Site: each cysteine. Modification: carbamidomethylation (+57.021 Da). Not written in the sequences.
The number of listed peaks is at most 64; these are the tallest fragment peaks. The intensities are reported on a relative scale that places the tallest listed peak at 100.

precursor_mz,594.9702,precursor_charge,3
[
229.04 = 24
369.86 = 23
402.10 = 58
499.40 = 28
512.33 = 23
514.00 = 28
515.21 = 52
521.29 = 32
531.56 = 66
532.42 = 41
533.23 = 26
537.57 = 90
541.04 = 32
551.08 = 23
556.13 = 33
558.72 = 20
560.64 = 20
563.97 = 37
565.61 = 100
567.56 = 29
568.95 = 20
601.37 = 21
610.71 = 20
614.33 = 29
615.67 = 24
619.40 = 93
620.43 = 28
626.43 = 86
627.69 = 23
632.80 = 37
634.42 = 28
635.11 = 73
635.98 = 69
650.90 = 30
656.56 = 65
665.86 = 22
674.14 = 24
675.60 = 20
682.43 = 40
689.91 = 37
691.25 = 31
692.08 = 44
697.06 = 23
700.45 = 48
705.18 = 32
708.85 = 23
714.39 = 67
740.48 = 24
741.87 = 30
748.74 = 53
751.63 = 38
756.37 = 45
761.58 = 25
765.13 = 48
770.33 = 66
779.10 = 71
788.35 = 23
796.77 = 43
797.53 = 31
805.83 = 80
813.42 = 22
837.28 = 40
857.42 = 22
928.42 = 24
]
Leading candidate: [Acetyl]-MNNLVKIATHSGTFHA (very strong, 99%)
Calculated monoisotopic mass: 1781.8883 Da; Precursor mass error: +0.3 ppm; Bonds covered: 13 of 15; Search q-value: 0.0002; From protein: MYG1 protein C694.04c (SPAC694.04c, Q9P7T6); Residues the ladder does not order: G12-F14
Marked peaks: 402.10 = b3 | 499.40 = y14+++ | 515.21 = b4 | 521.29 = y10++ | 537.57 = y15+++ | 565.61 = b15+++ | 601.37 = y6-H2O | 614.33 = b5 | 619.40 = y6 | 620.43 = y6 iso1 | 626.43 = b11++ | 635.11 = y12++ | 691.25 = y13++ | 748.74 = y14++ | 756.37 = y7 | 779.10 = b14++ | 805.83 = y15++ | 857.42 = y8 | 928.42 = y9

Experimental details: Sample source (organism): Schizosaccharomyces pombe OY26. Experimental condition: strain: oy26; material: whole cell lysate; extract: in-gel digest with AspN. For digestion, Asp-N was used. Acquired on LTQ Orbitrap Elite with CID. Expect fragment mass errors of up to 0.5 m/z.